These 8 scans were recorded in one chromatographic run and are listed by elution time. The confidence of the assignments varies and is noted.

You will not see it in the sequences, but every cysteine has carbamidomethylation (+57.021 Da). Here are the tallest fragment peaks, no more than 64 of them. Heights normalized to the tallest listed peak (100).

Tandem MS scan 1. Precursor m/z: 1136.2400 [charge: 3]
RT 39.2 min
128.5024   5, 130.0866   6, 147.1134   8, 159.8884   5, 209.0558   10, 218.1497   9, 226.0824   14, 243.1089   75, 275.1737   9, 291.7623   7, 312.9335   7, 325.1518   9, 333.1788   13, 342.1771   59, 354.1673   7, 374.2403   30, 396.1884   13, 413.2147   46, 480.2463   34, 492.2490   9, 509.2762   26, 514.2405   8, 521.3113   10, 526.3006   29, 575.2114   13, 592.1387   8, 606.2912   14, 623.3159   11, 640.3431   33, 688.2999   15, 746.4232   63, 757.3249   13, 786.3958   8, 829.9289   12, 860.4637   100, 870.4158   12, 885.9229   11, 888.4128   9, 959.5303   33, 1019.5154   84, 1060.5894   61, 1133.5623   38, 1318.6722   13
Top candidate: EMLKCIELDERLKAMDQ[+0.9840]EITVNPQFVQK
Match probability: 75%
Other possibilities: EMLKCIELDERLKAMDQEITVNPQFVQK with an M+1 precursor (15%)
Labelled peaks under the best match:
128.5024   5 <unassigned>, 130.0866   6 <y1-NH3>, 147.1134   8 <y1>, 159.8884   5 <unassigned>, 209.0558   10 <unassigned>, 218.1497   9 <unassigned>, 226.0824   14 <unassigned>, 243.1089   75 <unassigned>, 275.1737   9 <y2>, 291.7623   7 <unassigned>, 312.9335   7 <unassigned>, 325.1518   9 <unassigned>, 333.1788   13 <unassigned>, 342.1771   59 <unassigned>, 354.1673   7 <unassigned>, 374.2403   30 <y3>, 396.1884   13 <unassigned>, 413.2147   46 <unassigned>, 480.2463   34 <unassigned>, 492.2490   9 <unassigned>, 509.2762   26 <unassigned>, 514.2405   8 <unassigned>, 521.3113   10 <y4>, 526.3006   29 <unassigned>, 575.2114   13 <unassigned>, 592.1387   8 <unassigned>, 606.2912   14 <unassigned>, 623.3159   11 <unassigned>, 640.3431   33 <unassigned>, 688.2999   15 <unassigned>, 746.4232   63 <y6>, 757.3249   13 <unassigned>, 786.3958   8 <unassigned>, 829.9289   12 <b13(2+)>, 860.4637   100 <y7>, 870.4158   12 <unassigned>, 885.9229   11 <unassigned>, 888.4128   9 <unassigned>, 959.5303   33 <y8>, 1019.5154   84 <unassigned>, 1060.5894   61 <y9>, 1133.5623   38 <unassigned>, 1318.6722   13 <unassigned>

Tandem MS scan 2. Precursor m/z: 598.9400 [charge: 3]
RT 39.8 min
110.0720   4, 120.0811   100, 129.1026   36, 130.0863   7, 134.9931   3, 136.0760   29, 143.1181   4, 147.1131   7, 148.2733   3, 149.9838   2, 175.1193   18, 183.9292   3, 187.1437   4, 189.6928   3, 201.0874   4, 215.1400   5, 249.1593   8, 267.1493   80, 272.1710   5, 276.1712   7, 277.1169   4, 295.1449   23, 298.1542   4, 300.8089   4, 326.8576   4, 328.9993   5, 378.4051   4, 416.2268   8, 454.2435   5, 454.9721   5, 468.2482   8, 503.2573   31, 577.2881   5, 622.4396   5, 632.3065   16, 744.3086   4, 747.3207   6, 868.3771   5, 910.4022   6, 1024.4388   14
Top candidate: FFEAFKNYDESGSPR with an M+1 precursor
Match probability: 90%
Labelled peaks:
110.0720   4 <unassigned>, 120.0811   100 <imm(F)>, 129.1026   36 <unassigned>, 130.0863   7 <unassigned>, 134.9931   3 <unassigned>, 136.0760   29 <imm(Y)>, 143.1181   4 <unassigned>, 147.1131   7 <unassigned>, 148.2733   3 <unassigned>, 149.9838   2 <unassigned>, 175.1193   18 <y1>, 183.9292   3 <unassigned>, 187.1437   4 <unassigned>, 189.6928   3 <unassigned>, 201.0874   4 <int. EA>, 215.1400   5 <unassigned>, 249.1593   8 <unassigned>, 267.1493   80 <a2>, 272.1710   5 <y2>, 276.1712   7 <int. FK>, 277.1169   4 <int. FE>, 295.1449   23 <b2>, 298.1542   4 <unassigned>, 300.8089   4 <unassigned>, 326.8576   4 <unassigned>, 328.9993   5 <unassigned>, 378.4051   4 <unassigned>, 416.2268   8 <y4>, 454.2435   5 <unassigned>, 454.9721   5 <unassigned>, 468.2482   8 <unassigned>, 503.2573   31 <y5>, 577.2881   5 <unassigned>, 622.4396   5 <unassigned>, 632.3065   16 <y6>, 744.3086   4 <unassigned>, 747.3207   6 <y7>, 868.3771   5 <unassigned>, 910.4022   6 <y8>, 1024.4388   14 <y9>

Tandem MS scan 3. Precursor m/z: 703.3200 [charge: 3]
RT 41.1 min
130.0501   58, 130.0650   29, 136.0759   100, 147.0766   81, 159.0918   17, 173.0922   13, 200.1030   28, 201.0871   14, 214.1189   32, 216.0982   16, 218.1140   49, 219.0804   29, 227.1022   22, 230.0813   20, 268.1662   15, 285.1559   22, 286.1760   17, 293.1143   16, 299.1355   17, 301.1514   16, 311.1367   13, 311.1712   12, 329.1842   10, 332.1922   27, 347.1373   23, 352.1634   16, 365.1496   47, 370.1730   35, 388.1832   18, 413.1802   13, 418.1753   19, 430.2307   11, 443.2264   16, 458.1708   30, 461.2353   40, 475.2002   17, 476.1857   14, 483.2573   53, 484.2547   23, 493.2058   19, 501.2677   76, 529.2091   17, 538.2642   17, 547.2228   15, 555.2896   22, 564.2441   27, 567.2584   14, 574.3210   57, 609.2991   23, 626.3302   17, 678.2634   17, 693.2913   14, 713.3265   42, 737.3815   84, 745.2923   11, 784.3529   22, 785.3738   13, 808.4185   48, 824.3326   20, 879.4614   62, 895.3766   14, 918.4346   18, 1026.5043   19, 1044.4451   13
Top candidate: ISQTAPEWTAQAMEAQM[+15.9949]AQ
Match probability: 99%
Labelled peaks:
130.0501   58 <y1-NH3>, 130.0650   29 <unassigned>, 136.0759   100 <unassigned>, 147.0766   81 <y1>, 159.0918   17 <imm(W)>, 173.0922   13 <unassigned>, 200.1030   28 <y2-H2O>, 201.0871   14 <y2-NH3>, 214.1189   32 <unassigned>, 216.0982   16 <unassigned>, 218.1140   49 <y2>, 219.0804   29 <unassigned>, 227.1022   22 <unassigned>, 230.0813   20 <unassigned>, 268.1662   15 <unassigned>, 285.1559   22 <unassigned>, 286.1760   17 <unassigned>, 293.1143   16 <unassigned>, 299.1355   17 <unassigned>, 301.1514   16 <y3-CH4SO>, 311.1367   13 <unassigned>, 311.1712   12 <b3-H2O>, 329.1842   10 <b3>, 332.1922   27 <unassigned>, 347.1373   23 <y3-H2O>, 352.1634   16 <unassigned>, 365.1496   47 <y3>, 370.1730   35 <unassigned>, 388.1832   18 <int. SQTA>, 413.1802   13 <int. PEW>, 418.1753   19 <int. AQM[+15.9949]A>, 430.2307   11 <b4>, 443.2264   16 <unassigned>, 458.1708   30 <unassigned>, 461.2353   40 <unassigned>, 475.2002   17 <y4-H2O>, 476.1857   14 <y4-NH3>, 483.2573   53 <b5-H2O>, 484.2547   23 <unassigned>, 493.2058   19 <y4>, 501.2677   76 <b5>, 529.2091   17 <unassigned>, 538.2642   17 <unassigned>, 547.2228   15 <y5-NH3>, 555.2896   22 <unassigned>, 564.2441   27 <y5>, 567.2584   14 <unassigned>, 574.3210   57 <unassigned>, 609.2991   23 <unassigned>, 626.3302   17 <unassigned>, 678.2634   17 <unassigned>, 693.2913   14 <y6>, 713.3265   42 <int. PEWTAQ>, 737.3815   84 <unassigned>, 745.2923   11 <unassigned>, 784.3529   22 <unassigned>, 785.3738   13 <unassigned>, 808.4185   48 <unassigned>, 824.3326   20 <y7>, 879.4614   62 <unassigned>, 895.3766   14 <y8>, 918.4346   18 <unassigned>, 1026.5043   19 <unassigned>, 1044.4451   13 <unassigned>
Probably mixed in: VNAQAAAYEYM[+15.9949]AAYIENAK, charge 3, m/z 703.00; its peaks: b2 214.12, b3 285.16, y3 332.19, y4 461.24, b5 484.25, b6 555.29, y5 574.32, b7 626.33, y6 737.38, y7 808.42, y8 879.46, b9 918.43

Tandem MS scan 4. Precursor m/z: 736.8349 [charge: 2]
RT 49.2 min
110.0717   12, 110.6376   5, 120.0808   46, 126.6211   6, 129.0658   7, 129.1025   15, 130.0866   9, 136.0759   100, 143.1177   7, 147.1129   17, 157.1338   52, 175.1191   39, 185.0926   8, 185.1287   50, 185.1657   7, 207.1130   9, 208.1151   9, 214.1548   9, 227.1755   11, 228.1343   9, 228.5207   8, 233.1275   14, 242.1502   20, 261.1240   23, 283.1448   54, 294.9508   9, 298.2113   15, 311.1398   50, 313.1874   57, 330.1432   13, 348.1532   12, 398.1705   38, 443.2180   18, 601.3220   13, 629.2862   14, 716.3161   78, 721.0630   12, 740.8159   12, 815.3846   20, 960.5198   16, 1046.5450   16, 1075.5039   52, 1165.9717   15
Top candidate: YFSPYVSADMHR
Match probability: 99%
Labelled peaks:
110.0717   12 <imm(H)>, 110.6376   5 <unassigned>, 120.0808   46 <imm(F)>, 126.6211   6 <unassigned>, 129.0658   7 <unassigned>, 129.1025   15 <unassigned>, 130.0866   9 <unassigned>, 136.0759   100 <imm(Y)>, 143.1177   7 <unassigned>, 147.1129   17 <unassigned>, 157.1338   52 <unassigned>, 175.1191   39 <y1>, 185.0926   8 <int. SP>, 185.1287   50 <unassigned>, 185.1657   7 <unassigned>, 207.1130   9 <unassigned>, 208.1151   9 <unassigned>, 214.1548   9 <unassigned>, 227.1755   11 <unassigned>, 228.1343   9 <unassigned>, 228.5207   8 <unassigned>, 233.1275   14 <int. PY-CO>, 242.1502   20 <unassigned>, 261.1240   23 <int. PY>, 283.1448   54 <a2>, 294.9508   9 <unassigned>, 298.2113   15 <unassigned>, 311.1398   50 <b2>, 313.1874   57 <unassigned>, 330.1432   13 <int. SPY-H2O>, 348.1532   12 <int. SPY>, 398.1705   38 <b3>, 443.2180   18 <y3>, 601.3220   13 <unassigned>, 629.2862   14 <y5>, 716.3161   78 <y6>, 721.0630   12 <unassigned>, 740.8159   12 <unassigned>, 815.3846   20 <y7>, 960.5198   16 <unassigned>, 1046.5450   16 <unassigned>, 1075.5039   52 <y9>, 1165.9717   15 <unassigned>

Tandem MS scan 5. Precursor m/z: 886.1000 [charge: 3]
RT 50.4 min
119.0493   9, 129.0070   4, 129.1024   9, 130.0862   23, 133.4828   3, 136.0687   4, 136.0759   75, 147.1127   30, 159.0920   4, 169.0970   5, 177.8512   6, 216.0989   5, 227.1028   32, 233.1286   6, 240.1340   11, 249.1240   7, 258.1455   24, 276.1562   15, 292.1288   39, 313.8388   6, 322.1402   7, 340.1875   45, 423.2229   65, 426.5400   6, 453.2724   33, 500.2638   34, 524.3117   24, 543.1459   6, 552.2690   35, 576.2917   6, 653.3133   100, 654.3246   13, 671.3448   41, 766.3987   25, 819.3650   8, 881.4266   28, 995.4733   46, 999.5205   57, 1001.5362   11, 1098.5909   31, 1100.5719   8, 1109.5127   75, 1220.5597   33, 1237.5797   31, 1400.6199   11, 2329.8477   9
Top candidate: PEILAM[+15.9949]TNLVSAYQNNDITEFEK
Match probability: 99%
Labelled peaks:
119.0493   9 <unassigned>, 129.0070   4 <unassigned>, 129.1024   9 <y1-H2O>, 130.0862   23 <y1-NH3>, 133.4828   3 <unassigned>, 136.0687   4 <unassigned>, 136.0759   75 <imm(Y)>, 147.1127   30 <y1>, 159.0920   4 <unassigned>, 169.0970   5 <unassigned>, 177.8512   6 <unassigned>, 216.0989   5 <int. TN>, 227.1028   32 <b2>, 233.1286   6 <unassigned>, 240.1340   11 <unassigned>, 249.1240   7 <unassigned>, 258.1455   24 <y2-H2O>, 276.1562   15 <y2>, 292.1288   39 <int. YQ>, 313.8388   6 <unassigned>, 322.1402   7 <int. SAY>, 340.1875   45 <b3>, 423.2229   65 <y3>, 426.5400   6 <unassigned>, 453.2724   33 <b4>, 500.2638   34 <unassigned>, 524.3117   24 <b5>, 543.1459   6 <unassigned>, 552.2690   35 <y4>, 576.2917   6 <unassigned>, 653.3133   100 <y5>, 654.3246   13 <unassigned>, 671.3448   41 <b6>, 766.3987   25 <y6>, 819.3650   8 <unassigned>, 881.4266   28 <y7>, 995.4733   46 <y8>, 999.5205   57 <b9>, 1001.5362   11 <unassigned>, 1098.5909   31 <b10>, 1100.5719   8 <unassigned>, 1109.5127   75 <y9>, 1220.5597   33 <y10-NH3>, 1237.5797   31 <y10>, 1400.6199   11 <y11>, 2329.8477   9 <unassigned>

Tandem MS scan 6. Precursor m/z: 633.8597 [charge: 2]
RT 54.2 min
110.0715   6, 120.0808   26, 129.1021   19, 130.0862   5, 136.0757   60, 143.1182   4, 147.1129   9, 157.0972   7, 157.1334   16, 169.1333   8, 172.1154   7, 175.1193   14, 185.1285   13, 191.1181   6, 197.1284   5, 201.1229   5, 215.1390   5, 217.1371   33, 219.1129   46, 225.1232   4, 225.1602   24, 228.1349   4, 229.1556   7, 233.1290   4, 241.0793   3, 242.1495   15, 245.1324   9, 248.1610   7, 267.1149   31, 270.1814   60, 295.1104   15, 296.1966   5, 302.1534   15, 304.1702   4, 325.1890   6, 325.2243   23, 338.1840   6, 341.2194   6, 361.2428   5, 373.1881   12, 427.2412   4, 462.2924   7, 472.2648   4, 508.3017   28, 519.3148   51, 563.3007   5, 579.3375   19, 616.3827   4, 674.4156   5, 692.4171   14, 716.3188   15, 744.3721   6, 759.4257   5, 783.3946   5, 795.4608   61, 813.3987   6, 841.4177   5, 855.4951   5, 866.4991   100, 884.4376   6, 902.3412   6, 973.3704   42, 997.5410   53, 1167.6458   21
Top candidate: VGLMAYLGTITK
Match probability: 99%
Labelled peaks:
110.0715   6 <unassigned>, 120.0808   26 <unassigned>, 129.1021   19 <a2>, 130.0862   5 <y1-NH3>, 136.0757   60 <imm(Y)>, 143.1182   4 <unassigned>, 147.1129   9 <y1>, 157.0972   7 <b2>, 157.1334   16 <unassigned>, 169.1333   8 <unassigned>, 172.1154   7 <unassigned>, 175.1193   14 <unassigned>, 185.1285   13 <unassigned>, 191.1181   6 <unassigned>, 197.1284   5 <int. TI-H2O>, 201.1229   5 <unassigned>, 215.1390   5 <int. TI>, 217.1371   33 <int. LM-CO>, 219.1129   46 <unassigned>, 225.1232   4 <unassigned>, 225.1602   24 <unassigned>, 228.1349   4 <unassigned>, 229.1556   7 <unassigned>, 233.1290   4 <unassigned>, 241.0793   3 <unassigned>, 242.1495   15 <unassigned>, 245.1324   9 <int. LM>, 248.1610   7 <y2>, 267.1149   31 <unassigned>, 270.1814   60 <b3>, 295.1104   15 <unassigned>, 296.1966   5 <unassigned>, 302.1534   15 <int. GLM>, 304.1702   4 <unassigned>, 325.1890   6 <unassigned>, 325.2243   23 <unassigned>, 338.1840   6 <unassigned>, 341.2194   6 <unassigned>, 361.2428   5 <y3>, 373.1881   12 <int. GLMA>, 427.2412   4 <unassigned>, 462.2924   7 <y4>, 472.2648   4 <unassigned>, 508.3017   28 <unassigned>, 519.3148   51 <y5>, 563.3007   5 <unassigned>, 579.3375   19 <unassigned>, 616.3827   4 <unassigned>, 674.4156   5 <unassigned>, 692.4171   14 <unassigned>, 716.3188   15 <unassigned>, 744.3721   6 <unassigned>, 759.4257   5 <unassigned>, 783.3946   5 <unassigned>, 795.4608   61 <y7>, 813.3987   6 <unassigned>, 841.4177   5 <unassigned>, 855.4951   5 <unassigned>, 866.4991   100 <y8>, 884.4376   6 <unassigned>, 902.3412   6 <unassigned>, 973.3704   42 <unassigned>, 997.5410   53 <y9>, 1167.6458   21 <y11>

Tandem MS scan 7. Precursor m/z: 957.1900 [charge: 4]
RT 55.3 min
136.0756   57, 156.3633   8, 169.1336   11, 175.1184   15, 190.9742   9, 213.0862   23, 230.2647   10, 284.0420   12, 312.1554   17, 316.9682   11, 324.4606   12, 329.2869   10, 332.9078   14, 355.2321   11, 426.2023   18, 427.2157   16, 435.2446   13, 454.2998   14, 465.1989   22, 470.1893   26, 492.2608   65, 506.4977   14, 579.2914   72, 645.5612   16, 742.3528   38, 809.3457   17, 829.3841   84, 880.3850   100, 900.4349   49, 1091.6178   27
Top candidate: PQEDPQNAPDVNYVVENPSLDLEQYAASYSGLM[+15.9949]R
Match probability: 90%
Labelled peaks:
136.0756   57 <imm(Y)>, 156.3633   8 <unassigned>, 169.1336   11 <unassigned>, 175.1184   15 <y1>, 190.9742   9 <unassigned>, 213.0862   23 <int. DP>, 230.2647   10 <unassigned>, 284.0420   12 <unassigned>, 312.1554   17 <int. PDV>, 316.9682   11 <unassigned>, 324.4606   12 <unassigned>, 329.2869   10 <unassigned>, 332.9078   14 <unassigned>, 355.2321   11 <unassigned>, 426.2023   18 <int. PDVN>, 427.2157   16 <unassigned>, 435.2446   13 <y3>, 454.2998   14 <unassigned>, 465.1989   22 <unassigned>, 470.1893   26 <b4>, 492.2608   65 <y4>, 506.4977   14 <unassigned>, 579.2914   72 <y5>, 645.5612   16 <unassigned>, 742.3528   38 <y6>, 809.3457   17 <b7>, 829.3841   84 <y7>, 880.3850   100 <b8>, 900.4349   49 <y8>, 1091.6178   27 <unassigned>

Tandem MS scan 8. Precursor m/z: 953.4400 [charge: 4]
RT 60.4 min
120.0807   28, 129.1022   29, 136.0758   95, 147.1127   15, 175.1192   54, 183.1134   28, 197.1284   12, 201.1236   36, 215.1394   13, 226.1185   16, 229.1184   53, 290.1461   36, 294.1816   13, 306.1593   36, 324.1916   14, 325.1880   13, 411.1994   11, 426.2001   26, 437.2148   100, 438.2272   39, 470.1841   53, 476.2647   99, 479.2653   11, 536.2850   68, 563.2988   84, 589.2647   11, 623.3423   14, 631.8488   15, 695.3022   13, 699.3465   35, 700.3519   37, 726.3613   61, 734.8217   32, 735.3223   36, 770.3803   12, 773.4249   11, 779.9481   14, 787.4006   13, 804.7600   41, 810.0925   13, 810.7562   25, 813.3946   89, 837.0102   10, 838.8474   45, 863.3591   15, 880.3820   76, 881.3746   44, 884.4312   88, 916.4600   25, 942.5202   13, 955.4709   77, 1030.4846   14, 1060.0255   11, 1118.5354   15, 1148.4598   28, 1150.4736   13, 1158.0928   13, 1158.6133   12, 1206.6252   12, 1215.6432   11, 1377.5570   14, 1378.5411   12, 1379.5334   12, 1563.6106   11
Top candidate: PQEDPQNAPDVNYVVEN[+0.9840]PSLDLEQYAASYSGLMR
Match probability: 45%
Other possibilities: PQEDPQNAPDVNYVVENPSLDLEQ[+0.9840]YAASYSGLMR (20%); PQEDPQNAPDVN[+0.9840]YVVENPSLDLEQYAASYSGLMR (10%); PQEDPQNAPDVNYVVENPSLDLEQYAASYSGLMR with an M+1 precursor (5%); something else (20%)
Labelled peaks under the best match:
120.0807   28 <unassigned>, 129.1022   29 <unassigned>, 136.0758   95 <imm(Y)>, 147.1127   15 <unassigned>, 175.1192   54 <y1>, 183.1134   28 <int. SL-H2O>, 197.1284   12 <unassigned>, 201.1236   36 <int. SL>, 215.1394   13 <unassigned>, 226.1185   16 <b2>, 229.1184   53 <int. VE>, 290.1461   36 <unassigned>, 294.1816   13 <unassigned>, 306.1593   36 <y2>, 324.1916   14 <unassigned>, 325.1880   13 <unassigned>, 411.1994   11 <int. PQNA>, 426.2001   26 <int. PDVN>, 437.2148   100 <unassigned>, 438.2272   39 <unassigned>, 470.1841   53 <b4>, 476.2647   99 <y4>, 479.2653   11 <unassigned>, 536.2850   68 <unassigned>, 563.2988   84 <y5>, 589.2647   11 <int. PDVNY>, 623.3423   14 <unassigned>, 631.8488   15 <unassigned>, 695.3022   13 <b6>, 699.3465   35 <unassigned>, 700.3519   37 <unassigned>, 726.3613   61 <y6>, 734.8217   32 <unassigned>, 735.3223   36 <unassigned>, 770.3803   12 <unassigned>, 773.4249   11 <unassigned>, 779.9481   14 <unassigned>, 787.4006   13 <unassigned>, 804.7600   41 <unassigned>, 810.0925   13 <unassigned>, 810.7562   25 <unassigned>, 813.3946   89 <y7>, 837.0102   10 <unassigned>, 838.8474   45 <unassigned>, 863.3591   15 <b8-NH3>, 880.3820   76 <b8>, 881.3746   44 <unassigned>, 884.4312   88 <y8>, 916.4600   25 <unassigned>, 942.5202   13 <unassigned>, 955.4709   77 <y9>, 1030.4846   14 <unassigned>, 1060.0255   11 <unassigned>, 1118.5354   15 <y10>, 1148.4598   28 <unassigned>, 1150.4736   13 <unassigned>, 1158.0928   13 <unassigned>, 1158.6133   12 <unassigned>, 1206.6252   12 <unassigned>, 1215.6432   11 <unassigned>, 1377.5570   14 <unassigned>, 1378.5411   12 <unassigned>, 1379.5334   12 <unassigned>, 1563.6106   11 <unassigned>

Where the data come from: The sample material stems from Homo sapiens. Frag. method: HCD.